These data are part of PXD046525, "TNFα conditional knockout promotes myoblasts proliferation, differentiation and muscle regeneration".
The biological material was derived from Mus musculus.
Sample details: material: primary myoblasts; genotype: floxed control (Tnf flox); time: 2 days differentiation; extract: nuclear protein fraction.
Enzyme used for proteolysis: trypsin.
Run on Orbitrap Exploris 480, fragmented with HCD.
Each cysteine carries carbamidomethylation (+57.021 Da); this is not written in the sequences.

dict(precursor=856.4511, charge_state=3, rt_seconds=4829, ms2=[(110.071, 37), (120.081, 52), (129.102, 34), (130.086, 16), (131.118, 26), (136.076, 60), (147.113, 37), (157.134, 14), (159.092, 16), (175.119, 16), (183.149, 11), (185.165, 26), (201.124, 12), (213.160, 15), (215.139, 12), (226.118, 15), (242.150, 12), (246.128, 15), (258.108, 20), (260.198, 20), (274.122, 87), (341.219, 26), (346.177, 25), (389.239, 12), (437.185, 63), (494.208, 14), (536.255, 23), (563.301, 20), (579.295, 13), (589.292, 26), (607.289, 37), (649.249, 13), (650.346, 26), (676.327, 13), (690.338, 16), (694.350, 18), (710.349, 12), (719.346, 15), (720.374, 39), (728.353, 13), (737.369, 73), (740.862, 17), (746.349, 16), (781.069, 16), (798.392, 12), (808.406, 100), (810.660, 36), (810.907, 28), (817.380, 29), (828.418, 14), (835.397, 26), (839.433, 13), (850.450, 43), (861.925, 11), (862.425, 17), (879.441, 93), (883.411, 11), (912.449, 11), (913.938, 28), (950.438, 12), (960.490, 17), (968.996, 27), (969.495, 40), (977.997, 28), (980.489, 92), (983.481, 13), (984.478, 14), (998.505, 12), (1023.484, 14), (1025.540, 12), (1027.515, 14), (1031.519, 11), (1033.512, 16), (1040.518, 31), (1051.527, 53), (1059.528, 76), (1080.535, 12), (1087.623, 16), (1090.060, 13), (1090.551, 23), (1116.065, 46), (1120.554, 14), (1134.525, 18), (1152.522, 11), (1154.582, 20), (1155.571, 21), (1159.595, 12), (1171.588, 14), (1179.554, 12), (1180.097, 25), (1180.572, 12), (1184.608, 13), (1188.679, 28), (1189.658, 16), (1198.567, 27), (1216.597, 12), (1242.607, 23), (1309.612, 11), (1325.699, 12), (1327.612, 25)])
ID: RSQSASEAPLSQHTLETLLEEIK (firm)
Modified residues: none; Explained intensity: 21%; Observed mass: 2566.331 Da; Order not fixed by the main ion series: R1-E7, P9-L10, S11-Q12, L15-E16
Interpreted peaks: 110.071 immonium H; 129.102 y1-H2O; 130.086 y1-NH3; 147.113 y1; 260.198 y2; 389.239 y3; 690.338 b13^2; 740.862 b14^2; 746.349 b7; 817.380 b8; 850.450 prec-H2O^3; 861.925 b16^2; 862.425 b16^2 13C; 912.449 b17^2; 960.490 b18-NH3^2; 968.996 b18^2; 969.495 b18^2 13C; 1025.540 b19^2; 1027.515 b10; 1087.623 y9; 1090.060 b20^2; 1154.582 b21^2; 1188.679 y10; 1242.607 b12